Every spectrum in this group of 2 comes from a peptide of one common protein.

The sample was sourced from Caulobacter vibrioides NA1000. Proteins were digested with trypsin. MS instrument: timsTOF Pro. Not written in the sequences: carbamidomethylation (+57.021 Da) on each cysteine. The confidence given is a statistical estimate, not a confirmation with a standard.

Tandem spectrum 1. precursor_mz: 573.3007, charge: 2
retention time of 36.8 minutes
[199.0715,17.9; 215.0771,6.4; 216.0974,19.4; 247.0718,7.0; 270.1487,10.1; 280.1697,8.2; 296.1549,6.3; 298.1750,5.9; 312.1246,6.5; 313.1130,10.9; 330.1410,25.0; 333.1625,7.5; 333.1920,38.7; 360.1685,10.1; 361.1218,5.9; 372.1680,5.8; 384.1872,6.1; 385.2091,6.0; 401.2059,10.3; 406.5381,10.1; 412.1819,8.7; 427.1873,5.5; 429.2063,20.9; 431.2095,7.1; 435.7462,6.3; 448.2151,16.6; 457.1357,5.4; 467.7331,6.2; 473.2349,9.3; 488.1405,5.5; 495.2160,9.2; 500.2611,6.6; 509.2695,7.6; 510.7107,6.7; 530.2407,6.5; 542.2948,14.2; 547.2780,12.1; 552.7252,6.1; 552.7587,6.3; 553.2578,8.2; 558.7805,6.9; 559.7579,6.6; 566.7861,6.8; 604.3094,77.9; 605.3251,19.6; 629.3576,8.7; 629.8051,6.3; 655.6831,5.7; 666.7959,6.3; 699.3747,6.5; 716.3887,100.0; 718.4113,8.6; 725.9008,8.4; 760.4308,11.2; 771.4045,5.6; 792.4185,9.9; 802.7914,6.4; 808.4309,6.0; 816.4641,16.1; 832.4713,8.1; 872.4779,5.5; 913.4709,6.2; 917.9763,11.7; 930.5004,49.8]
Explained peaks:
y2+	333.1920
y3+	448.2151
y4+	547.2780
y5+	604.3094
y7+	816.4641
y8+	930.5004
b2+	216.0974
b3+	330.1410
b4+	429.2063
b5+	542.2948
y6-H2O+	699.3747
y8-NH3+	913.4709
b2-NH3+	199.0715
b3-H2O+	312.1246
b3-NH3+	313.1130
b4-NH3+	412.1819
internal LGVD	385.2091
Peptide call: SQNVLGVDWK
Reliability: 99%

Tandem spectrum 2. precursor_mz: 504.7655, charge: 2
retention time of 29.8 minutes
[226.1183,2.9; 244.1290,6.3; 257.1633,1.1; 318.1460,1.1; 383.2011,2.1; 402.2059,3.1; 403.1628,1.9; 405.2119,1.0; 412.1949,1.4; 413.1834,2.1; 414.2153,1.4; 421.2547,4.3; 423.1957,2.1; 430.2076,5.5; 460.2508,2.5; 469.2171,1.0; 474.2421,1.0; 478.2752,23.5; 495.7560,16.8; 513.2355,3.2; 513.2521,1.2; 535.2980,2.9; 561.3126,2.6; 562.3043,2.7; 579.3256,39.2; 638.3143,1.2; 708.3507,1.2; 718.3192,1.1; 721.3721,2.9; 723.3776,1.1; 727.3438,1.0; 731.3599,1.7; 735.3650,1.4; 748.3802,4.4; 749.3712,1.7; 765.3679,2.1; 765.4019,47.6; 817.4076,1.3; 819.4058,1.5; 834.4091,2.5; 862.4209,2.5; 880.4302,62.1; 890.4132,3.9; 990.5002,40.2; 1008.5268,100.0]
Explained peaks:
y3+	421.2547
y4+	478.2752
y5+	579.3256
y6+	765.4019
y6++	383.2011
y7+	880.4302
b2+	244.1290
b3+	430.2076
b7+	834.4091
y2-NH3+	257.1633
y5-H2O+	561.3126
y6-NH3+	748.3802
y7-H2O+	862.4209
b2-H2O+	226.1183
b3-H2O+	412.1949
b3-NH3+	413.1834
b6-NH3+	718.3192
prec-H2O++	495.7560
prec+	1008.5268
internal DWT	403.1628
internal TGFV	405.2119
Peptide call: KDWTGFVR
Reliability: 99%

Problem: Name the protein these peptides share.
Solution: Outer membrane protein (CCNA_03609, A0A0H3CCM9).

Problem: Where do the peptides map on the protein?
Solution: KDWTGFVR (63-70), SQNVLGVDWK (365-374).

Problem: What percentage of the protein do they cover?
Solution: The covered part amounts to 18 of 401 residues (4%).